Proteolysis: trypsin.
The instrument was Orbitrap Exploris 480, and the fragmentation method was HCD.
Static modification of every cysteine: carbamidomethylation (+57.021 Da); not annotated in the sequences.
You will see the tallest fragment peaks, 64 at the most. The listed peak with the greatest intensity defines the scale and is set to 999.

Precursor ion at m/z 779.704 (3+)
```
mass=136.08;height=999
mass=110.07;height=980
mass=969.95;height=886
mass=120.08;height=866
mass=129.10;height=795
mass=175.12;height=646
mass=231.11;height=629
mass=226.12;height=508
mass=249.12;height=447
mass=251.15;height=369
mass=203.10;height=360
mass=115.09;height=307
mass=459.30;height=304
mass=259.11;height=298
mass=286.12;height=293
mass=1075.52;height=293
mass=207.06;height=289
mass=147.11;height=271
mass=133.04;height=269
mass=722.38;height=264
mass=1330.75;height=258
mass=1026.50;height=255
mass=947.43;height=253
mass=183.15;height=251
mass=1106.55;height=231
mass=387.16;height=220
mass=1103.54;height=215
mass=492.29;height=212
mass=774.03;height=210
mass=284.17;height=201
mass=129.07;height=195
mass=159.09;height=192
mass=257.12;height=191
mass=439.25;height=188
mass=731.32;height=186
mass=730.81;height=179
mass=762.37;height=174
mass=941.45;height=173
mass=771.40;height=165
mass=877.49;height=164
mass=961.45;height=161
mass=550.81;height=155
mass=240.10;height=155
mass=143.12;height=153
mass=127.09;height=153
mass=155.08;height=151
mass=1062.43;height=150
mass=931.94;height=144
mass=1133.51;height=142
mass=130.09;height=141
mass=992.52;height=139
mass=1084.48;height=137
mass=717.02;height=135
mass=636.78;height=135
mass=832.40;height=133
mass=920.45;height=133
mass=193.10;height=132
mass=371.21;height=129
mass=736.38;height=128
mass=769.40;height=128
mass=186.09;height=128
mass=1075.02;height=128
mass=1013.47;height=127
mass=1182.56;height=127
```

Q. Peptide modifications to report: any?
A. No.

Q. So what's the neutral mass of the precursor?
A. 2336.090 Da, which is the difference m/z − 1.00728 multiplied by 3.

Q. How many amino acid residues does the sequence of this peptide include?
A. 22 amino acid residues.

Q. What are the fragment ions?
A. 175.12: y1, 459.30: y4, 877.49: y8, 439.25: y8^2, 992.52: y9, 1106.55: y10, 941.45: y17^2, 969.95: y18^2, 1026.50: y19^2, 1075.02: y20^2, 717.02: y20^3, 1103.54: y21^2, 286.12: b3, 1084.48: b11, 730.81: b14^2, 961.45: y18-NH3^2, 774.03: precursor-NH3^3, 120.08: imm(F), 731.32: b14^2 13C, 1075.52: y20^2 13C

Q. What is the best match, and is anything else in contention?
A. {"MGPLGGDRGNEFNDVGFDGVKR": "99%"}